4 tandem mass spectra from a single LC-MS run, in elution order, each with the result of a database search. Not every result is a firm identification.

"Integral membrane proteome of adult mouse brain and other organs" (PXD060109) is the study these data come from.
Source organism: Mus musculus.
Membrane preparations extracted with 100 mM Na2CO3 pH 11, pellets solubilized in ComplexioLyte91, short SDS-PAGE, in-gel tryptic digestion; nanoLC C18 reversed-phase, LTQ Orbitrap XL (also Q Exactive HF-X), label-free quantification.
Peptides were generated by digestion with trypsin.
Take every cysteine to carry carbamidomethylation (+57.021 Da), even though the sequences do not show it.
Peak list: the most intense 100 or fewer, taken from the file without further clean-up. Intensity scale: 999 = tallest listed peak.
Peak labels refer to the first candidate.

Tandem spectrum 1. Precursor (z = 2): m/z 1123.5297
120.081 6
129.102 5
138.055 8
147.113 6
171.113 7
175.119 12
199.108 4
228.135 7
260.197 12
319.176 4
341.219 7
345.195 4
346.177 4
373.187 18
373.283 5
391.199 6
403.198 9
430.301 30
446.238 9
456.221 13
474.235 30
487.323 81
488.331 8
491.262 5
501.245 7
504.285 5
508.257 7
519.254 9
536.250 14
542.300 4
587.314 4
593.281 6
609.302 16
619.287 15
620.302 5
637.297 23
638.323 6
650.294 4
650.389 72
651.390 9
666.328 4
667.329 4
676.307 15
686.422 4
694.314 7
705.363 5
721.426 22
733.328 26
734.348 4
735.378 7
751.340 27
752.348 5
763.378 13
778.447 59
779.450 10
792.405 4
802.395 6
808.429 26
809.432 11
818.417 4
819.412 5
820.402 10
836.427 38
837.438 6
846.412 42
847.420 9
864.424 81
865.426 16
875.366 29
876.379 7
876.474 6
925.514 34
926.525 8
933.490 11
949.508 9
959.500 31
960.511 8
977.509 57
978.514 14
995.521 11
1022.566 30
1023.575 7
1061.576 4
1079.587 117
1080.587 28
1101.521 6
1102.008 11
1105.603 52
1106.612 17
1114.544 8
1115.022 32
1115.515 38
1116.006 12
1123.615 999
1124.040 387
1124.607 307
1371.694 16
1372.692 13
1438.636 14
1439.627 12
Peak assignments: y1+ 175.119, y7+ 808.429, y12+ 1371.694, b4+ 501.245, b7+ 875.366, b12+ 1438.636, y15-H2O++ 864.424, p-H2O++ 1114.544, p-NH3++ 1115.022, imm. F 120.081, y7+ iso1 809.432, p-NH3++ iso1 1115.515, y12+ iso1 1372.692, b12+ iso1 1439.627
Candidate peptides:
#1 RSQEQMDSFTLDINTAYAR - 60%

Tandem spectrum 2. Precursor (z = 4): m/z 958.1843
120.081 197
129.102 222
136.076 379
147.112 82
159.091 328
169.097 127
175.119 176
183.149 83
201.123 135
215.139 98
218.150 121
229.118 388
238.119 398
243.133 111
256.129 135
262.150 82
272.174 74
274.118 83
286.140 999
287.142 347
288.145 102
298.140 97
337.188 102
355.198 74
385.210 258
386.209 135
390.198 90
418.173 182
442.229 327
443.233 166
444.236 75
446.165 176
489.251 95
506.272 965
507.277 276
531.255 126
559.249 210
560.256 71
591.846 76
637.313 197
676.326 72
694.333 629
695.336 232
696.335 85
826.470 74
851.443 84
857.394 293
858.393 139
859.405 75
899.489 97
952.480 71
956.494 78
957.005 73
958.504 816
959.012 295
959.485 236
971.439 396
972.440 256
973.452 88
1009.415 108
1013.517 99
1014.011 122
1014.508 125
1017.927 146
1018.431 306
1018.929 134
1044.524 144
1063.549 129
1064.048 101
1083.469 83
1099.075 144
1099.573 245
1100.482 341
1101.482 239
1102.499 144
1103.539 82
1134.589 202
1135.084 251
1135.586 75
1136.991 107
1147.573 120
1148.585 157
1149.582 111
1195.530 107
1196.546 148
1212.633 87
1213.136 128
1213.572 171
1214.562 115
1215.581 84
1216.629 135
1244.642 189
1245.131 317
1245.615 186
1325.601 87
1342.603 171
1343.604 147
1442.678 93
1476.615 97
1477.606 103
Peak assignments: y1+ 175.119, y2+ 262.150, y4+ 506.272, y5+ 637.313, y6+ 694.333, y7+ 857.394, y8+ 971.439, y9+ 1100.482, y10+ 1213.572, y11+ 1342.603, b4+ 446.165, b5+ 559.249, b18++ 1017.927, y4-NH3+ 489.251, y6-H2O+ 676.326, y10-NH3+ 1196.546, b18-NH3++ 1009.415, a4+ 418.173, a5+ 531.255, int(PAS-H2O) 238.119, int(PAS) 256.129, int(LGD) 286.140, int(PASV) 355.198, imm. F 120.081, imm. Y 136.076, imm. W 159.091, int(LGD) iso1 287.142, int(LGD) iso2 288.145, y4+ iso1 507.277, b5+ iso1 560.256, y6+ iso1 695.336, y6+ iso2 696.335, y7+ iso1 858.393, y8+ iso1 972.440, b18++ iso1 1018.431, b18++ iso2 1018.929, y9+ iso1 1101.482, y11+ iso1 1343.604
Candidate peptides:
#1 GSDWLGDQDAIHYM(ox)TEQAPASVVELENYGMPFSR - 90%
Precursor mass error: +1.2 ppm | Share of listed intensity explained: 51%

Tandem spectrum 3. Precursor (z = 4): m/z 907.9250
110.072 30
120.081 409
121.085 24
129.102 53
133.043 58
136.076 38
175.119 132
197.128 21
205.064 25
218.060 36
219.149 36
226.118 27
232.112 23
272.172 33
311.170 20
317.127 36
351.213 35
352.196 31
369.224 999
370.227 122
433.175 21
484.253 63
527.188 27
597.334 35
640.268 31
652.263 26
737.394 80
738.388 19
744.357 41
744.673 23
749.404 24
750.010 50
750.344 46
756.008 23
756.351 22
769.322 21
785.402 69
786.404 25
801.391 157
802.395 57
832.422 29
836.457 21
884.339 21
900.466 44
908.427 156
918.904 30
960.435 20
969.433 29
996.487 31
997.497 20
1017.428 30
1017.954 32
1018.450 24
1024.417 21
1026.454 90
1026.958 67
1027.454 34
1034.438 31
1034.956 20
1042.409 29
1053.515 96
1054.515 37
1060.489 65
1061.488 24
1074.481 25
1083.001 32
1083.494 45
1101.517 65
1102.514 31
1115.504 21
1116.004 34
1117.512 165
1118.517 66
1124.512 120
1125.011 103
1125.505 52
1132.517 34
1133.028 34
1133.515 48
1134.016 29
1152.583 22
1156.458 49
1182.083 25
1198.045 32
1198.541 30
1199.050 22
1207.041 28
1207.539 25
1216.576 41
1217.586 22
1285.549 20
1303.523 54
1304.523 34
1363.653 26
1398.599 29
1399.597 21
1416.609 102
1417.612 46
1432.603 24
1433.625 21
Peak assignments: y1+ 175.119, y2+ 272.172, y3+ 369.224, y4+ 484.253, y5+ 597.334, y6+ 744.357, y7+ 801.391, y8+ 900.466, y9+ 1060.489, y10+ 1117.512, y11+ 1216.576, y12+ 1363.653, b4+ 527.188, b5+ 640.268, b6+ 769.322, b7+ 884.339, b9+ 1042.409, b10+ 1156.458, b11+ 1303.523, b11++ 652.263, b12+ 1416.609, b15++ 918.904, b16++ 969.433, b17++ 1026.454, b18++ 1083.001, b19++ 1133.515, b19+++ 756.008, b20++ 1207.041, y3-H2O+ 351.213, y3-NH3+ 352.196, y7-CH4SO+ 737.394, y8-CH4SO+ 836.457, y9-CH4SO+ 996.487, y10-CH4SO+ 1053.515, y11-CH4SO+ 1152.583, b9-H2O+ 1024.417, b12-H2O+ 1398.599, b16-H2O++ 960.435, b17-NH3++ 1017.954, b18-NH3++ 1074.481, b19-H2O++ 1124.512, b20-H2O++ 1198.045, int(GM(ox)) 205.064, int(GC) 218.060, int(VGC) 317.127, int(GM(ox)LD) 433.175, imm. H 110.072, imm. F 120.081, imm. C(cam) 133.043, imm. Y 136.076, imm. F iso1 121.085, y3+ iso1 370.227, y7+ iso1 802.395, y9-CH4SO+ iso1 997.497, b17-NH3++ iso1 1018.450, b17++ iso1 1026.958, b17++ iso2 1027.454, y10-CH4SO+ iso1 1054.515, y9+ iso1 1061.488, b18++ iso1 1083.494, y10+ iso1 1118.517, b19-H2O++ iso1 1125.011, b19-H2O++ iso2 1125.505, b19++ iso1 1134.016, b20-H2O++ iso1 1198.541, b20-H2O++ iso2 1199.050, b20++ iso1 1207.539, y11+ iso1 1217.586, b11+ iso1 1304.523, b12-H2O+ iso1 1399.597, b12+ iso1 1417.612
Candidate peptides:
#1 EEMHLEDSANFIKYETNLTFVGCVGM(ox)LDPPR - 99%
Precursor mass error: +0.7 ppm | Share of listed intensity explained: 82%

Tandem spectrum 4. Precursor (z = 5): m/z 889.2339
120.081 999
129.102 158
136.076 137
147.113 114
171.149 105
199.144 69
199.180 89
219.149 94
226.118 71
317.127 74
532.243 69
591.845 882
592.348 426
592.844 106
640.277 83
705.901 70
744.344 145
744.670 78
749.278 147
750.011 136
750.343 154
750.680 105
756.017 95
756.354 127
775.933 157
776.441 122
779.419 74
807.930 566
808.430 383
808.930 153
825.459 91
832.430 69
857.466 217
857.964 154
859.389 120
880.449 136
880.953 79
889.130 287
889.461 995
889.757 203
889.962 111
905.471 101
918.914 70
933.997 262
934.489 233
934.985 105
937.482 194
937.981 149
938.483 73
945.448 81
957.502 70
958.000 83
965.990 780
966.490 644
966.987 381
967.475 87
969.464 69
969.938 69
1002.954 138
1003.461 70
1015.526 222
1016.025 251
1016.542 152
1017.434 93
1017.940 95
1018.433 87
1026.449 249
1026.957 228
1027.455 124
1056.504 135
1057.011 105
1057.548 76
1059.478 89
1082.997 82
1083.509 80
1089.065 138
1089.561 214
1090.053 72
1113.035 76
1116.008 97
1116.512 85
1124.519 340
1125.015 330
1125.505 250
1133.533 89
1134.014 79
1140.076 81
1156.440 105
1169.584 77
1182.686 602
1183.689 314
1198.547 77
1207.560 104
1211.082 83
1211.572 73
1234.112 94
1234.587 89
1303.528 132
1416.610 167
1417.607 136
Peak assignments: y1+ 147.113, y11+ 1182.686, y11++ 591.845, y13++ 705.901, y14++ 779.419, y15++ 807.930, y16++ 857.466, y17++ 937.482, y18++ 965.990, y19++ 1015.526, y20++ 1089.065, b5+ 640.277, b11+ 1303.528, b12+ 1416.610, b15++ 918.914, b17++ 1026.449, b18++ 1082.997, b19++ 1133.533, b19+++ 756.017, y1-H2O+ 129.102, y15-CH4SO++ 775.933, y18-CH4SO++ 933.997, b19-H2O++ 1124.519, int(VGC) 317.127, imm. F 120.081, imm. Y 136.076, y11++ iso1 592.348, b19+++ iso1 756.354, y15-CH4SO++ iso1 776.441, y15++ iso1 808.430, y15++ iso2 808.930, y16++ iso1 857.964, y17++ iso1 937.981, y17++ iso2 938.483, y18++ iso1 966.490, y18++ iso2 966.987, y19++ iso1 1016.025, b17++ iso1 1026.957, b17++ iso2 1027.455, y20++ iso1 1089.561, y20++ iso2 1090.053, b19-H2O++ iso1 1125.015, y11+ iso1 1183.689, b12+ iso1 1417.607
Candidate peptides:
#1 EEMHLEDSANFIKYETNLTFVGCVGM(ox)LDPPRIEVASSVK - 99%
Precursor mass error: +1.1 ppm | Share of listed intensity explained: 62%